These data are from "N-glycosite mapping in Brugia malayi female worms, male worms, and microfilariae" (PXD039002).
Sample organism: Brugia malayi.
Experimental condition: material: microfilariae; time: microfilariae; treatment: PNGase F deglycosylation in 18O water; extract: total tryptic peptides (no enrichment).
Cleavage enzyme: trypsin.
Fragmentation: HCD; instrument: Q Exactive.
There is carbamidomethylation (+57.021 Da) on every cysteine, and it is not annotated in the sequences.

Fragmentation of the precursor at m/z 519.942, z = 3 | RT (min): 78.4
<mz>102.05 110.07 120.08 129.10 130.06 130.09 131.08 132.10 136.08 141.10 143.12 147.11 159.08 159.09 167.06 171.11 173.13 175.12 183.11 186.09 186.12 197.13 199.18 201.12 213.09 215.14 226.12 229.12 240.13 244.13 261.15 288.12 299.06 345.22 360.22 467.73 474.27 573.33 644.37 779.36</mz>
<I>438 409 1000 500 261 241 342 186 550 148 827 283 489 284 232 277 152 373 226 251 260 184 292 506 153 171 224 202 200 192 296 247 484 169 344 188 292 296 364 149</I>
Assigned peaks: 147.11 is y1 +K, 261.15 is y2 +N, 131.08 is y2++, 360.22 is y3 +V, 573.33 is y5 +NV, 644.37 is y6 +A, 171.11 is b2 +AV, 129.10 is y1-H2O, 130.09 is y1-NH3, 244.13 is y2-NH3, 240.13 is b3-H2O, 143.12 is a2, 288.12 is int SAE, 102.05 is imm. E
Top hit: AVSAEVEDLANVVNK (confidence 90%)
Mods: none | Elemental formula: C66H112N18O25 | Matched intensity: 38% | Cleavages seen: 6 of 14 | Residues whose order the peaks leave open: A1-V2, S3-L9, N11-V12